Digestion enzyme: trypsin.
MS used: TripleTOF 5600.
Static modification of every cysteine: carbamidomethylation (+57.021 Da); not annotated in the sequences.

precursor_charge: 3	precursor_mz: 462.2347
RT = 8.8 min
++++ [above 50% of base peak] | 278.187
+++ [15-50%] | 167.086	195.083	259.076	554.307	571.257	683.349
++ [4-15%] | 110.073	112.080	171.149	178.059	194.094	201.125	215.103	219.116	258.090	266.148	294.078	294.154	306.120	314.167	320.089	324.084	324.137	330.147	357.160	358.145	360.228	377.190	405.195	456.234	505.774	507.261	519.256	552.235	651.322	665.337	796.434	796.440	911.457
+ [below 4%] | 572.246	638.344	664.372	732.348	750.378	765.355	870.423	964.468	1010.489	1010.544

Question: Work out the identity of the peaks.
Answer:
* 360.228 = y3
* 554.307 = y5
* 683.349 = y6
* 796.434 = y7
* 911.457 = y8
* 456.234 = y8²⁺
* 1010.544 = y9
* 505.774 = y9²⁺
* 665.337 = y6-H2O
* 258.090 = b2-H2O
* 259.076 = b2-NH3
* 357.160 = b3-H2O
* 358.145 = b3-NH3
* 571.257 = b5-H2O
* 572.246 = b5-NH3
* 110.073 = immonium H

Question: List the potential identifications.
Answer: QM(+15.99)VVDIEGHVNK
Estimated probability: 99%
Other candidates: -

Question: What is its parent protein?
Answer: AT4G23670 protein (At4g23670, Q9SUR0), residues 139 to 150 (not unique: other genes encoding it, 1).